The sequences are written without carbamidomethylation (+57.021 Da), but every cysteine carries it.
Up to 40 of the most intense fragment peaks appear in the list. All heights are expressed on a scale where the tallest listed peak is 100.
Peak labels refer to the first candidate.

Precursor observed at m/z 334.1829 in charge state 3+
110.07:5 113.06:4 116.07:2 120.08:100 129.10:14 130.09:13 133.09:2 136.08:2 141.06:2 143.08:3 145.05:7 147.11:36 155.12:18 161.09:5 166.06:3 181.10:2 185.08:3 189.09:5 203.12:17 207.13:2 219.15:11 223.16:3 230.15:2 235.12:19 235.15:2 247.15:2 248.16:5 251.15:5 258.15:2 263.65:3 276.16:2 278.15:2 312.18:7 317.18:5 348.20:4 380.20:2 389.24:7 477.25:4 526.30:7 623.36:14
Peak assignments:
147.11  y1 +K
276.16  y2 +E
389.24  y3 +I
526.30  y4 +H
263.65  y4++
623.36  y5 +P
312.18  y5++
247.15  b2 +FV
129.10  y1-H2O
130.09  y1-NH3
258.15  y2-H2O
219.15  a2
207.13  int PH-CO
223.16  int HI-CO
235.12  int PH
251.15  int HI
348.20  int PHI
380.20  int HIE
477.25  int PHIE
110.07  imm. H
120.08  imm. F
Leading candidate: FVMPHIEK
How sure: confident
Competing matches: -
Calculated monoisotopic mass: 999.5212 Da | Mass error: +5.7 ppm | Explained intensity: 74% | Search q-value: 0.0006 | Order taken from the database: F1-V2

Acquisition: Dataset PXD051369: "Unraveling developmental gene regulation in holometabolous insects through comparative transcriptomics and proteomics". Biological source: Bombyx mori. The protein sample was treated with trypsin for digestion. Instrument: Orbitrap Exploris 480 (fragmentation by HCD).